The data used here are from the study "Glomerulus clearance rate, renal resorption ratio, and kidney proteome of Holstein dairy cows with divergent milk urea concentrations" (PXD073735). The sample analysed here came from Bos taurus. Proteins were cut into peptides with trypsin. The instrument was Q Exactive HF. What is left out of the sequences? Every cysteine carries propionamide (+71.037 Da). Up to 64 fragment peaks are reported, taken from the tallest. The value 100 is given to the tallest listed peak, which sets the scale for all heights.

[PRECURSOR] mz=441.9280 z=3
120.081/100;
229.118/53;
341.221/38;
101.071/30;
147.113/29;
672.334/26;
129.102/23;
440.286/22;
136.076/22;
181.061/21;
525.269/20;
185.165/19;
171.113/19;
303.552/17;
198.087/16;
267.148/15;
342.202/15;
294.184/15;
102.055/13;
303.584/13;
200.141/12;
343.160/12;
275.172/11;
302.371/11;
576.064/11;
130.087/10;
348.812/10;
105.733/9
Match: IVQVIVFSYGAK - very high, 99%
Molecular formula: C64H102N14O16; Calculated mass: 1322.7598 Da; Share of listed intensity explained: 59%; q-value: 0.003; Protein's organism: Bos taurus; Measured neutral mass: 1322.762 Da
Annotation: 101.07 [Imm-Q]; 120.08 [Imm-F]; 129.10 [y1-H2O+]; 130.09 [y1-NH3+]; 136.08 [Imm-Y]; 147.11 [y1+]; 185.17 [a2+]; 200.14 [y2-H2O+]; 275.17 [y3+]; 341.22 [b3+]; 440.29 [b4+]; 525.27 [y5+]; 672.33 [y6+]